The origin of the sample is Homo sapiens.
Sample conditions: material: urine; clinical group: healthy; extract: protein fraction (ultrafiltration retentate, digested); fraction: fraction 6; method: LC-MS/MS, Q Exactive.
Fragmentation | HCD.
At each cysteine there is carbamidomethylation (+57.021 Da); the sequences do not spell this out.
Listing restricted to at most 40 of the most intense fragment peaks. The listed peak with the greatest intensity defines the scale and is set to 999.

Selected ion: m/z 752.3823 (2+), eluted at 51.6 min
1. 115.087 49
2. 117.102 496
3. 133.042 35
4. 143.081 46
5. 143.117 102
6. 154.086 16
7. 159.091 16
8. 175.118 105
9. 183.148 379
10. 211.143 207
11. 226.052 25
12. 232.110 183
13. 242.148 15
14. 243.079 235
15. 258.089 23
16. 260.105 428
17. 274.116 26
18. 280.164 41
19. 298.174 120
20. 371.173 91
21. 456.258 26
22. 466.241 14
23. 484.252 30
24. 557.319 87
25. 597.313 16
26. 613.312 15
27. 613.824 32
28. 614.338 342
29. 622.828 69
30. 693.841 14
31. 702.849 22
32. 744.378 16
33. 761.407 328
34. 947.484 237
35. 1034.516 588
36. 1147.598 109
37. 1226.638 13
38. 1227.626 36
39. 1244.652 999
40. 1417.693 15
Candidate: VCPLSWFGPWVR (prob. 0.99)
Formula: C73H102N18O15S; Calculated monoisotopic mass: 1502.7493 Da; Precursor error: +0.5 ppm; Cleavages seen: 9 of 11; From protein: Vasorin (VASN, Q6EMK4); Residues: 303-314; Taxon: Homo sapiens
Assigned peaks: [(133.042, "imm C(cam)"), (159.091, "imm W"), (175.118, "y1"), (183.148, "PL-CO internal"), (211.143, "PL internal"), (232.110, "a2"), (258.089, "CP internal"), (260.105, "b2"), (274.116, "SW internal"), (280.164, "PLS-H2O internal"), (298.174, "PLS internal"), (371.173, "CPL internal"), (484.252, "PLSW internal"), (557.319, "y4"), (597.313, "y5-NH3"), (613.824, "y10-H2O++"), (614.338, "y5"), (622.828, "y10++"), (693.841, "y11-H2O++"), (702.849, "y11++"), (744.378, "y6-NH3"), (761.407, "y6"), (947.484, "y7"), (1034.516, "y8"), (1147.598, "y9"), (1226.638, "y10-H2O"), (1227.626, "y10-NH3"), (1244.652, "y10")]